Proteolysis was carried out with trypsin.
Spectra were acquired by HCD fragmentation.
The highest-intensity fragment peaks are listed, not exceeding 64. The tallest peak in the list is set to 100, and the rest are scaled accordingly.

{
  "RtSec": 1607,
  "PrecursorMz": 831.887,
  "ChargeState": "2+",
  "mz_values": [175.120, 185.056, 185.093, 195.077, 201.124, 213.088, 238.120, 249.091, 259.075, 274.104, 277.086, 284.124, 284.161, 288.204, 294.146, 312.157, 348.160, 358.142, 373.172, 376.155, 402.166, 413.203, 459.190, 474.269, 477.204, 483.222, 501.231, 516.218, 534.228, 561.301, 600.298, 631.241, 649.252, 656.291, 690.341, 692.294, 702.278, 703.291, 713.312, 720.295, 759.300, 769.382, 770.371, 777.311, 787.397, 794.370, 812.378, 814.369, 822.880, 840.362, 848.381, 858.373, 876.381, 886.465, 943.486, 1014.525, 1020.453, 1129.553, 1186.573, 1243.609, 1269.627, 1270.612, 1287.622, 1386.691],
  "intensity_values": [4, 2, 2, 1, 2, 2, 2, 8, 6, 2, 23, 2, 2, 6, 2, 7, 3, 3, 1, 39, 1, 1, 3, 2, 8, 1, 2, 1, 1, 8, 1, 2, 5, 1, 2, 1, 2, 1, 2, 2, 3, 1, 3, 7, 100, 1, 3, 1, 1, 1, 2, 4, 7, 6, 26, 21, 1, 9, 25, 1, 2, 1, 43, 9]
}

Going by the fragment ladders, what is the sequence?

Neutral mass 1661.759 Da (precursor m/z 831.887, 2+).

Starting from water plus a proton (19.018), the y series reads from the C-terminus:
y1 175.120: +156.102 = R
y2 288.204: +113.084 = L/I
y 474.269: +186.065 = tentatively W, or A + D, or E + G, order unknown
y 561.301: +87.032 = S
y 690.341: +129.040 = E
y 787.397: +97.056 = P
y 886.465: +99.068 = V
y 943.486: +57.021 = G
y 1014.525: +71.039 = A
y 1129.553: +115.028 = D
y 1186.573: +57.020 = G
y 1287.622: +101.049 = T
y 1386.691: +99.069 = V
From: last y ion; to: whole peptide (MH+); difference: 276.08 = tentatively E + M(+15.99), order unknown

b series, N-terminal residue first, counted from a proton (1.007):
b2 277.086: +276.079 = tentatively E + M(+15.99), order unknown
b3 376.155: +99.069 = V
b4 477.204: +101.049 = T
b5 534.228: +57.024 = G
b6 649.252: +115.024 = D
b7 720.295: +71.043 = A
b8 777.311: +57.016 = G
b9 876.381: +99.070 = V

Partial sequence: [276.079 Da]VTGDAGVPES[186.065 Da]LR. Leu and Ile weigh the same, so both are written L.

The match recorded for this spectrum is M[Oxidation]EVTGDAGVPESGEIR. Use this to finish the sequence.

276.079 Da is M[Oxidation]E, whose residues add up to 276.078.
186.065 Da is GE, whose residues add up to 186.064.
Total: 1661.757 Da calculated, 1661.759 Da from the precursor.

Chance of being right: 99%
Identified fragments: 175.120 (y1) | 201.124 (int VT) | 213.088 (b2-CH4SO) | 249.091 (a2) | 259.075 (b2-H2O) | 274.104 (int TGD) | 277.086 (b2) | 288.204 (y2) | 312.157 (b3-CH4SO) | 348.160 (a3) | 358.142 (b3-H2O) | 373.172 (int VTGD) | 376.155 (b3) | 413.203 (b4-CH4SO) | 459.190 (b4-H2O) | 474.269 (y4) | 477.204 (b4) | 516.218 (b5-H2O) | 534.228 (b5) | 561.301 (y5) | 631.241 (b6-H2O) | 649.252 (b6) | 656.291 (b7-CH4SO) | 690.341 (y6) | 692.294 (a7) | 702.278 (b7-H2O) | 713.312 (b8-CH4SO) | 720.295 (b7) | 759.300 (b8-H2O) | 769.382 (y7-H2O) | 770.371 (y7-NH3) | 777.311 (b8) | 787.397 (y7) | 812.378 (b9-CH4SO) | 822.880 (parent-H2O++) | 848.381 (a9) | 858.373 (b9-H2O) | 876.381 (b9) | 886.465 (y8) | 943.486 (y9) | 1014.525 (y10) | 1129.553 (y11) | 1186.573 (y12) | 1287.622 (y13) | 1386.691 (y14)